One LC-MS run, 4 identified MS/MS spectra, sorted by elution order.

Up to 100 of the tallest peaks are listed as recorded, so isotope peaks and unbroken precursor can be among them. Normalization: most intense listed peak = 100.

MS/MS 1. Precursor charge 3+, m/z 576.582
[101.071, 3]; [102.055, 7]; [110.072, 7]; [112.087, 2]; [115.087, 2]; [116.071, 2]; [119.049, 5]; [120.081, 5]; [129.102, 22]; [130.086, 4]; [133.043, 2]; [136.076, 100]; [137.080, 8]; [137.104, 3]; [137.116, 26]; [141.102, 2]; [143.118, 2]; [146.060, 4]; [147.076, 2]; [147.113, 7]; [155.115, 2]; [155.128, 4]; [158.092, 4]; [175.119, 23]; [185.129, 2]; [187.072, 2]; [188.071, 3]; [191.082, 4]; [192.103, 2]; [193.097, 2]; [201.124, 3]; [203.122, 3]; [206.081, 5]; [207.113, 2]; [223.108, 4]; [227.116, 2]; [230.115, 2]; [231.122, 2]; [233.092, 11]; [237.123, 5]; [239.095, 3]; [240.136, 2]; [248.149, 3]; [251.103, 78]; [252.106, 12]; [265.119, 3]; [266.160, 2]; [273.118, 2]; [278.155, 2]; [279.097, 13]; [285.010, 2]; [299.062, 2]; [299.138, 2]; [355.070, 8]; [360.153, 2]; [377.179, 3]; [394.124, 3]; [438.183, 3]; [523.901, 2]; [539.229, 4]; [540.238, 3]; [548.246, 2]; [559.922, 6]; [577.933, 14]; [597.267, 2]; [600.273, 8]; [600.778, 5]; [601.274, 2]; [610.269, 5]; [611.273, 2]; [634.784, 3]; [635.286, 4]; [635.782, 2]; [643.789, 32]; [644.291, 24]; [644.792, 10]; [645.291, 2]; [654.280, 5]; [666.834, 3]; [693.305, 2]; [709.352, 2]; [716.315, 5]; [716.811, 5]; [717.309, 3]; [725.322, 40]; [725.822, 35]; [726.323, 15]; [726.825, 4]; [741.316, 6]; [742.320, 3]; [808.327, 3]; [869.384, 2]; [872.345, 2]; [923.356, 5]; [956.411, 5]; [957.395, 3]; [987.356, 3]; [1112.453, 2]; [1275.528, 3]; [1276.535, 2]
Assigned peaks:
m/z 175.119: y1
m/z 377.179: y3
m/z 597.267: y5
m/z 299.138: y5(2+)
m/z 654.280: y6
m/z 741.316: y7
m/z 869.384: y8
m/z 956.411: y9
m/z 600.273: y11(2+)
m/z 643.789: y12(2+)
m/z 725.322: y13(2+)
m/z 279.097: b2
m/z 158.092: y1-NH3
m/z 273.118: y2-NH3
m/z 360.153: y3-NH3
m/z 548.246: y10-NH3(2+)
m/z 634.784: y12-H2O(2+)
m/z 716.315: y13-H2O(2+)
m/z 251.103: a2
m/z 101.071: imm. Q
m/z 112.087: imm. R-NH3
m/z 136.076: imm. Y
m/z 137.080: imm. Y iso1
m/z 252.106: a2 iso1
m/z 600.778: y11(2+) iso1
m/z 601.274: y11(2+) iso2
m/z 635.286: y12-H2O(2+) iso1
m/z 635.782: y12-H2O(2+) iso2
m/z 644.291: y12(2+) iso1
m/z 644.792: y12(2+) iso2
m/z 645.291: y12(2+) iso3
m/z 716.811: y13-H2O(2+) iso1
m/z 717.309: y13-H2O(2+) iso2
m/z 725.822: y13(2+) iso1
m/z 726.323: y13(2+) iso2
m/z 726.825: y13(2+) iso3
m/z 742.320: y7 iso1
Putative IDs:
#1 DYYSSRSQSGGYSDR, 0.99
Organism: Homo sapiens

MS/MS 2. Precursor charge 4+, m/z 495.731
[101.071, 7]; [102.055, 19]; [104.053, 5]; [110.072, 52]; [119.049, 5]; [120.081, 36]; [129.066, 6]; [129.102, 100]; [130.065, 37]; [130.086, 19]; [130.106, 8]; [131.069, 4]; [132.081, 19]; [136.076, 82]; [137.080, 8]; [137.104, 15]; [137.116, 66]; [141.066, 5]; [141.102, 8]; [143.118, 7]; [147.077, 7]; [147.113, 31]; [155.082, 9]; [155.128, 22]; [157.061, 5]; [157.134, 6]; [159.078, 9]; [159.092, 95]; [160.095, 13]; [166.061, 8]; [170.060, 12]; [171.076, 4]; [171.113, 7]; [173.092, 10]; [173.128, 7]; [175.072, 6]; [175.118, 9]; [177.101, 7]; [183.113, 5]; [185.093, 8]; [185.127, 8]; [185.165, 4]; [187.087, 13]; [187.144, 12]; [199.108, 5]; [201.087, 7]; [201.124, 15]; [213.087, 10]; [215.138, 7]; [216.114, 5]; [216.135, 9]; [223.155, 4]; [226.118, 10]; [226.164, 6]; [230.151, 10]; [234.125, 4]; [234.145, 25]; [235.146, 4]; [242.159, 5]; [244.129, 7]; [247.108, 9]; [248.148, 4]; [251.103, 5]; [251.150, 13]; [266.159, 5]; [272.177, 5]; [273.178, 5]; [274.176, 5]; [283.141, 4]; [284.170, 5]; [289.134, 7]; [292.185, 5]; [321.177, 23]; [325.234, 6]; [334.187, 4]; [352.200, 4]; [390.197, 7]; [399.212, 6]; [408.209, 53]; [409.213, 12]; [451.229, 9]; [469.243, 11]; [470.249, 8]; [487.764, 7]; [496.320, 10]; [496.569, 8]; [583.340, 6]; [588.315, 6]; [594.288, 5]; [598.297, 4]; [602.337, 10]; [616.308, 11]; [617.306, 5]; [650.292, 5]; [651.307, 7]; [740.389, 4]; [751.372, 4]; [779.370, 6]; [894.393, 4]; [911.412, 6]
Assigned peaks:
m/z 147.113: y1
m/z 234.145: y2
m/z 321.177: y3
m/z 408.209: y4
m/z 594.288: y5
m/z 651.307: y6
m/z 201.087: b2
m/z 244.129: b5(2+)
m/z 129.102: y1-H2O
m/z 130.086: y1-NH3
m/z 216.135: y2-H2O
m/z 390.197: y4-H2O
m/z 289.134: y5-NH3(2+)
m/z 469.243: b5-H2O
m/z 616.308: b6-H2O
m/z 779.370: b7-H2O
m/z 894.393: b8-H2O
m/z 102.055: a1
m/z 173.092: a2
m/z 120.081: imm. F
m/z 136.076: imm. Y
m/z 159.092: imm. W
m/z 130.106: y1-H2O iso1
m/z 137.080: imm. Y iso1
m/z 160.095: imm. W iso1
m/z 235.146: y2 iso1
m/z 409.213: y4 iso1
Putative IDs:
#1 EATKGFYDKDSSGWSSSK, 0.90
Organism: Homo sapiens

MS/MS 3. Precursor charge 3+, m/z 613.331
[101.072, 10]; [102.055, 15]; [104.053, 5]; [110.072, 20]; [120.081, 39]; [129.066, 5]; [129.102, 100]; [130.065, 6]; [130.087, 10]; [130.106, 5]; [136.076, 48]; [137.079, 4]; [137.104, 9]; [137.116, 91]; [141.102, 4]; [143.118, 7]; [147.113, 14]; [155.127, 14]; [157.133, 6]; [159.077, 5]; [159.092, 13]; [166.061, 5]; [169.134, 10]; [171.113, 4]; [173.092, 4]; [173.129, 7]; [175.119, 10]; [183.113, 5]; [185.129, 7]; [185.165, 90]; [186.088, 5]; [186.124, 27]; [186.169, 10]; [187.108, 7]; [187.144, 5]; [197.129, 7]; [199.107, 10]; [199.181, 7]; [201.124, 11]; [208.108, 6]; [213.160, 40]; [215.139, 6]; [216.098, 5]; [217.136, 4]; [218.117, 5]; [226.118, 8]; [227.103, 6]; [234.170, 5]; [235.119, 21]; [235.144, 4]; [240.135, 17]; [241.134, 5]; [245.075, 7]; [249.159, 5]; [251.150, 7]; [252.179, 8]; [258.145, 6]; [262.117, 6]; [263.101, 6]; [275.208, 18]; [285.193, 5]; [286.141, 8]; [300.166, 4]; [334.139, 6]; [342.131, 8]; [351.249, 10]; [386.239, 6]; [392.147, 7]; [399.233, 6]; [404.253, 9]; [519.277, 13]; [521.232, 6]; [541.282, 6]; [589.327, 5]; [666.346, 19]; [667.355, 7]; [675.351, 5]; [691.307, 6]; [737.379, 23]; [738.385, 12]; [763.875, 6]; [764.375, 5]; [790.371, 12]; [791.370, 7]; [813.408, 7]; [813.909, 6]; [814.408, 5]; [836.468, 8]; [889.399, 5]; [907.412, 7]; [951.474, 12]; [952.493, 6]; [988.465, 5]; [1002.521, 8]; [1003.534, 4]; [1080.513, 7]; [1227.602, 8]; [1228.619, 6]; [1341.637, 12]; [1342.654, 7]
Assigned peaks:
m/z 147.113: y1
m/z 275.208: y2
m/z 404.253: y3
m/z 519.277: y4
m/z 666.346: y5
m/z 737.379: y6
m/z 836.468: y7
m/z 951.474: y8
m/z 1080.513: y9
m/z 1227.602: y10
m/z 1341.637: y11
m/z 763.875: y13(2+)
m/z 813.408: y14(2+)
m/z 213.160: b2
m/z 1002.521: b9
m/z 129.102: y1-H2O
m/z 130.087: y1-NH3
m/z 386.239: y3-H2O
m/z 185.165: a2
m/z 285.193: int. VGK
m/z 286.141: int. DVA
m/z 300.166: int. GKN
m/z 334.139: int. AFD
m/z 392.147: int. FED
m/z 399.233: int. VGKN
m/z 102.055: imm. E
m/z 120.081: imm. F
m/z 130.106: y1-H2O iso1
m/z 186.169: a2 iso1
m/z 667.355: y5 iso1
m/z 738.385: y6 iso1
m/z 764.375: y13(2+) iso1
m/z 813.909: y14(2+) iso1
m/z 814.408: y14(2+) iso2
Putative IDs:
#1 VLVGKNFEDVAFDEKK, 0.99
Organism: Homo sapiens

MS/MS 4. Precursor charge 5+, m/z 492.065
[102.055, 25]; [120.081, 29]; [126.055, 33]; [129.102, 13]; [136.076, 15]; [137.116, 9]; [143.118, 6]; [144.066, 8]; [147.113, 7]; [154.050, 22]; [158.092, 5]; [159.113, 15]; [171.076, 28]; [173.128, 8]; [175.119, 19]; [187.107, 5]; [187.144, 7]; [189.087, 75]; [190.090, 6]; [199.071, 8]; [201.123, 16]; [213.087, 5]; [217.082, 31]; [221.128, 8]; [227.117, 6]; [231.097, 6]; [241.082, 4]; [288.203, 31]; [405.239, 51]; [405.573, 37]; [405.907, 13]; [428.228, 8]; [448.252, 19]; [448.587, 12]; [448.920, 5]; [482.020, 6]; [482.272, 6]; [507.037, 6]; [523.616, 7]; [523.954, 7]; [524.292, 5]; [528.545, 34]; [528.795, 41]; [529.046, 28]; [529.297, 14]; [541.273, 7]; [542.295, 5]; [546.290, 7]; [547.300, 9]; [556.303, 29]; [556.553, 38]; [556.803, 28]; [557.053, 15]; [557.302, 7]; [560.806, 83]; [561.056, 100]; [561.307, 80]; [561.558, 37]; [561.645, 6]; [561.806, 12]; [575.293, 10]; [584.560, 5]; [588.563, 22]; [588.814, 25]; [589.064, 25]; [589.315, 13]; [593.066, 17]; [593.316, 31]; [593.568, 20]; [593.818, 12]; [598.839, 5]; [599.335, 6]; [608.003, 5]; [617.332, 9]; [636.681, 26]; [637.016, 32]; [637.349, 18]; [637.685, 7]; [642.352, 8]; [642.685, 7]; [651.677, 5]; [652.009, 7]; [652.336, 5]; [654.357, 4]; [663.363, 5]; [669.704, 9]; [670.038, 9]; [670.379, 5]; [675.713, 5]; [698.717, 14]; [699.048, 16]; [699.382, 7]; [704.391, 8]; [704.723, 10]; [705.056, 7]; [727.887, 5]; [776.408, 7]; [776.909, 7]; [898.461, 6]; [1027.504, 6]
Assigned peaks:
m/z 175.119: y1
m/z 288.203: y2
m/z 546.290: y4
m/z 405.239: y9(3+)
m/z 448.252: y10(3+)
m/z 523.616: y12(3+)
m/z 642.352: y15(3+)
m/z 704.391: y17(3+)
m/z 217.082: b2
m/z 158.092: y1-NH3
m/z 542.295: y8-NH3(2+)
m/z 598.839: y9-NH3(2+)
m/z 663.363: y10-NH3(2+)
m/z 727.887: y11-NH3(2+)
m/z 776.408: y12-NH3(2+)
m/z 199.071: b2-H2O
m/z 189.087: a2
m/z 102.055: imm. E
m/z 190.090: a2 iso1
m/z 405.573: y9(3+) iso1
m/z 405.907: y9(3+) iso2
m/z 448.587: y10(3+) iso1
m/z 448.920: y10(3+) iso2
m/z 523.954: y12(3+) iso1
m/z 524.292: y12(3+) iso2
m/z 642.685: y15(3+) iso1
m/z 704.723: y17(3+) iso1
m/z 705.056: y17(3+) iso2
m/z 776.909: y12-NH3(2+) iso1
Putative IDs:
#1 SEESVSRLPEEIRRLEEELR, 0.99
Organism: Homo sapiens

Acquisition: The material is from Homo sapiens. Sample conditions: material: breast tumour tissue (FFPE) spiked with super-SILAC mix. Protease: trypsin. Which fragmentation method? HCD.